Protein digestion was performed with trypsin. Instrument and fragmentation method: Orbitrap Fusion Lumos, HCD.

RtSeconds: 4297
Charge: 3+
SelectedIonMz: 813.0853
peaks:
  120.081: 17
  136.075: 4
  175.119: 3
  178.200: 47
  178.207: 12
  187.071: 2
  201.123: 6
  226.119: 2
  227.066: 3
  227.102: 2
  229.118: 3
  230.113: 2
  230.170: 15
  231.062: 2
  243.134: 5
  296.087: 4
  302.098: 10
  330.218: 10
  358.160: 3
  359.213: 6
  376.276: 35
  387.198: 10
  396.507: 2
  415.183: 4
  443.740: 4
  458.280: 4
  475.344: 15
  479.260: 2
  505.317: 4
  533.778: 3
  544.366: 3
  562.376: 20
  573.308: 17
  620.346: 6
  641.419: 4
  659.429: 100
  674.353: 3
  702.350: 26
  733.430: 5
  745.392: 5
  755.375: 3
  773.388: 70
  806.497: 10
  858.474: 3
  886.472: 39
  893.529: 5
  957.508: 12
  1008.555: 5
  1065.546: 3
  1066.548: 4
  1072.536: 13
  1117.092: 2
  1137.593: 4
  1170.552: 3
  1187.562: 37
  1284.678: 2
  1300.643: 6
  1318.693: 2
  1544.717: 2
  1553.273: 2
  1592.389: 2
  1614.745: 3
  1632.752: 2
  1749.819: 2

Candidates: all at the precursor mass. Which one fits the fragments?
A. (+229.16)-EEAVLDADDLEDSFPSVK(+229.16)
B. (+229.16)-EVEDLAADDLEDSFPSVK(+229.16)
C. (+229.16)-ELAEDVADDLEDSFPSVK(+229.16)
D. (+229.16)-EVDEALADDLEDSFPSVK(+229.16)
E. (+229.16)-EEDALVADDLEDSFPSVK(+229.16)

Option: D; peptide: (+229.16)-EVDEALADDLEDSFPSVK(+229.16). A count of matched b and y ions gives 16 for A, 18 for B, 16 for C, 20 for D and 16 for E.

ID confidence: very high, 99%
Identified fragments: {"659.429": "y4", "773.388": "b5", "886.472": "b6", "1187.562": "b9", "376.276": "y1", "702.350": "b4", "562.376": "y3", "120.081": "F immonium", "573.308": "b3", "475.344": "y2", "230.170": "intact tag", "1072.536": "b8", "957.508": "b7", "302.098": "int ADD", "806.497": "y5", "330.218": "y4^2+", "359.213": "b1", "1300.643": "b10", "201.123": "int DL-CO", "1008.555": "y7", "893.529": "y6", "243.134": "int LE", "745.392": "a5", "415.183": "int VDEA", "458.280": "b2", "1137.593": "y8", "641.419": "y4-H2O", "858.474": "a6", "674.353": "y10-H2O^2+", "229.118": "int DL", "358.160": "int DLE", "544.366": "y3-H2O", "755.375": "b5-H2O", "187.071": "int AD", "1544.717": "b12", "231.062": "int DD"}